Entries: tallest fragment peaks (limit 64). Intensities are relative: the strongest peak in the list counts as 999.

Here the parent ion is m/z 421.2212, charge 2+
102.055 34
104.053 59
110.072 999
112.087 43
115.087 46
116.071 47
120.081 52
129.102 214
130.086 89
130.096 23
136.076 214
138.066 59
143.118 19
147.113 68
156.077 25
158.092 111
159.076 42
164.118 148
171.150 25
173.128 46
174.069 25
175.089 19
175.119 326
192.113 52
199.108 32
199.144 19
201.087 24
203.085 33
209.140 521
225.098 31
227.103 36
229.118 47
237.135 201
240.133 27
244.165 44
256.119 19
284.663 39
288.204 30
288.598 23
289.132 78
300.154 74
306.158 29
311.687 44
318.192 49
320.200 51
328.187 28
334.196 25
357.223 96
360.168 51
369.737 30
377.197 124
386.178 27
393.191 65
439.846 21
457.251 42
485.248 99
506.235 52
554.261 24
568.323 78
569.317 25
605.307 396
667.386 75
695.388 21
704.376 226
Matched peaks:
y(1) 175.119
y(2) 306.158
y(3) 377.197
y(4) 506.235
y(5) 605.307
y(6) 704.376
b(2) 237.135
y(1)-NH3 158.092
y(2)-NH3 289.132
y(3)-NH3 360.168
b(3)-H2O 318.192
a(2) 209.140
internal VV-CO 171.150
internal AM-CO 175.089
internal VV 199.144
internal EA 201.087
internal AM 203.085
internal VE 229.118
internal VEA 300.154
internal VVE 328.187
immonium E 102.055
immonium M 104.053
immonium H 110.072
immonium R-NH3 112.087
Ranking:
1) HVVEAMR (99%)
Modifications: none; Theoretical neutral mass: 840.4276 Da; Precursor error: +0.3 ppm; Stretches of unproven order: none

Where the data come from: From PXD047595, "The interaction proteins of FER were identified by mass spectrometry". The analysed material came from Arabidopsis thaliana. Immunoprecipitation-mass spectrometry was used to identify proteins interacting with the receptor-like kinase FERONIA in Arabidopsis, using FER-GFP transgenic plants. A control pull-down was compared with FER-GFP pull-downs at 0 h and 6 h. Recorded for this sample: genotype: FER-GFP transgenic; treatment: FER-GFP pull-down. enzyme=trypsin. Spectra from Q Exactive Plus, fragmentation method HCD.